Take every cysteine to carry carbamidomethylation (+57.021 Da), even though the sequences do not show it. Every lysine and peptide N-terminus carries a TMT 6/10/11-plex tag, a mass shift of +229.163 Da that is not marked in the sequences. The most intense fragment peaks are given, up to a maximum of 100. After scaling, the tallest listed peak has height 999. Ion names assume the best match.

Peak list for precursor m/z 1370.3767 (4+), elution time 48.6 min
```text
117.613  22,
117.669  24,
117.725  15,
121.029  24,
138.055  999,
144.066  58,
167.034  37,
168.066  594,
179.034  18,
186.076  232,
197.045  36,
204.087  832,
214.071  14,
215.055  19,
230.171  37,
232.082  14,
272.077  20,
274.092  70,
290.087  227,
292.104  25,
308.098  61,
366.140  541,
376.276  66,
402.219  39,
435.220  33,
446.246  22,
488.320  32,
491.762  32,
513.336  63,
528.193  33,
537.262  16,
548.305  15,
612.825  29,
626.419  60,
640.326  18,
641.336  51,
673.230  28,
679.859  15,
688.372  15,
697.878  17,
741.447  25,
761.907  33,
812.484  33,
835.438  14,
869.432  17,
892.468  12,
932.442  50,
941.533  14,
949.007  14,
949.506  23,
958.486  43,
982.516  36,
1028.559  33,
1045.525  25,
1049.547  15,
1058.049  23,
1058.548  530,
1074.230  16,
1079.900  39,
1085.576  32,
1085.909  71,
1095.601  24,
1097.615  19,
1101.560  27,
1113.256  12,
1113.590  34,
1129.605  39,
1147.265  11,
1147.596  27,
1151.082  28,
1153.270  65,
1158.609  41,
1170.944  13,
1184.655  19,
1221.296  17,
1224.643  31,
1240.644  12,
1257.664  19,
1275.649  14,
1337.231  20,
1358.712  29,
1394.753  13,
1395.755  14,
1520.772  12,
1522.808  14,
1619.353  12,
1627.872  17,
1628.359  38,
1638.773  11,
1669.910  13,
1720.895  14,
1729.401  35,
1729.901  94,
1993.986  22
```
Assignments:
ion	m/z
y1+ +K	376.276
y2+ +H	513.336
y3+ +I	626.419
y4+ +D	741.447
y5+ +A	812.484
y6+ +E	941.533
y7+ +S	1028.559
y8+ +T	1129.605
y9+ +Q	1257.664
y10+ +T	1358.712
y10++	679.859
b2+ +GD	402.219
b4+ +TH	640.326
b6+ +TQ	869.432
b6++	435.220
b7+ +I	982.516
b7++	491.762
b8+ +L	1095.601
b8++	548.305
b9+ +E	1224.643
b9++	612.825
b10++ +G	641.336
b11+ +L	1394.753
b11++	697.878
b12+ +Q	1522.808
b12++	761.907
b13++ +F	835.438
b14++ +N	892.468
b15++ +L	949.007
y9-NH3+	1240.644
HexNAc fragment oxonium	138.055
HexNAc fragment oxonium	144.066
HexNAc-2H2O oxonium	168.066
HexNAc-H2O oxonium	186.076
HexNAc oxonium	204.087
HexHexNAc oxonium	366.140
Hex2HexNAc oxonium	528.193
Y0+++	1085.576
Y1+++	1153.270
Y0++	1627.872
Y1++	1729.401
tag ion	230.171
b15++ isotope	949.506
Y0+++ isotope	1085.909
b11+ isotope	1395.755
Y1++ isotope	1729.901
Sequences that fit:
1. GDTHTQILEGLQFNLTQTSEADIHK with an N-glycan of about 2223 Da, composition not settled, taking the precursor as the M+1 isotope peak 90%
Precursor neutral mass: 5477.478 Da

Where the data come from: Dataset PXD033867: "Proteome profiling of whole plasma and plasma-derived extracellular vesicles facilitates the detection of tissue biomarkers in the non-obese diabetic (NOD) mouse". The sample under study is from Mus musculus. Plasma from pre-diabetic NOD mice (a type 1 diabetes model) was profiled as whole depleted plasma and as plasma-derived extracellular vesicle fractions. The aim was to test whether parallel analysis increases proteome depth and helps find tissue-enriched proteins. Protease: trypsin. Note that the data were acquired on Q Exactive HF with HCD fragmentation.